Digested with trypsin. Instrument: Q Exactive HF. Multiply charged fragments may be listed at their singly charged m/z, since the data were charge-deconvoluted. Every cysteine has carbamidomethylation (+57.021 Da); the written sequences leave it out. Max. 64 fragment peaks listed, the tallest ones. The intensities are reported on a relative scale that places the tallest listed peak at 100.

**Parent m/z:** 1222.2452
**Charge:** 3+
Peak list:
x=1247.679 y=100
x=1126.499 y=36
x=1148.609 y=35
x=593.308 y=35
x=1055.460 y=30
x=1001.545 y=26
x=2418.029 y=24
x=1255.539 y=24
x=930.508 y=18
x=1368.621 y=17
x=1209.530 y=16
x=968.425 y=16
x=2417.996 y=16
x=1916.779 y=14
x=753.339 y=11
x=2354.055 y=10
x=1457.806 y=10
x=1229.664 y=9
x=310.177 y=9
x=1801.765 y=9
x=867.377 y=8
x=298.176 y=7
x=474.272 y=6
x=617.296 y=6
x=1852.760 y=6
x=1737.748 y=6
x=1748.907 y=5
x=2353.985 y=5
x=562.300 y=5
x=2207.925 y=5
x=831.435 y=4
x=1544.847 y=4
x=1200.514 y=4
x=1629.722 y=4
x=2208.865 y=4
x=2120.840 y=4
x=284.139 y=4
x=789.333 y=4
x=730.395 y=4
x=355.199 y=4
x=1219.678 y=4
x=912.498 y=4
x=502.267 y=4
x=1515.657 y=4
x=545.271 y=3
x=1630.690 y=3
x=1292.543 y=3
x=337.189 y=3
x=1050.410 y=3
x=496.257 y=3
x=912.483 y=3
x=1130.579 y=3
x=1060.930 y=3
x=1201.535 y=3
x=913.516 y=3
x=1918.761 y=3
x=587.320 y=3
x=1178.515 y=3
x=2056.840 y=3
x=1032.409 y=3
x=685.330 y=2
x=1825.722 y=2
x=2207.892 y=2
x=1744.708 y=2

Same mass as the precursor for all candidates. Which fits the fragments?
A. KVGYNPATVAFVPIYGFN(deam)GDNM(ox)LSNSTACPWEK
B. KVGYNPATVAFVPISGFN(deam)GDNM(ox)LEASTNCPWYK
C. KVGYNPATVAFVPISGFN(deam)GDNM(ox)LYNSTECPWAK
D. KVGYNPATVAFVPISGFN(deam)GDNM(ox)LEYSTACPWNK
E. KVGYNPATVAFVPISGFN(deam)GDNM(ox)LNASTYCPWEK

(B)
Matched b and y fragment ions: 11 for A, 31 for B, 23 for C, 24 for D and 23 for E.

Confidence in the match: strong, 95%
Identified fragments:
* 284.139 = internal PW
* 298.176 = internal PIS
* 310.177 = y2+
* 355.199 = internal PISG
* 496.257 = y3+
* 502.267 = internal PISGF
* 545.271 = b5-NH3+
* 562.300 = b5+
* 587.320 = internal PATVAF
* 593.308 = y4+
* 617.296 = internal PISGFN(deam)
* 730.395 = b7+
* 753.339 = y5+
* 831.435 = b8+
* 867.377 = y6+
* 912.498 = b9-H2O+
* 930.508 = b9+
* 968.425 = y7+
* 1001.545 = b10+
* 1032.409 = y17++
* 1055.460 = y8+
* 1060.930 = y18++
* 1126.499 = y9+
* 1130.579 = b11-H2O+
* 1148.609 = b11+
* 1200.514 = y21-H2O++
* 1209.530 = y21++
* 1219.678 = a12+
* 1229.664 = b12-H2O+
* 1247.679 = b12+
* 1255.539 = y10+
* 1368.621 = y11+
* 1457.806 = b14+
* 1515.657 = y12+
* 1544.847 = b15+
* 1629.722 = y13+
* 1737.748 = y15-CH4SO+
* 1744.708 = y14+
* 1748.907 = b17+
* 1801.765 = y15+
* 1916.779 = y16+
* 2120.840 = y18+
* 2207.892 = y19+
* 2418.029 = y21+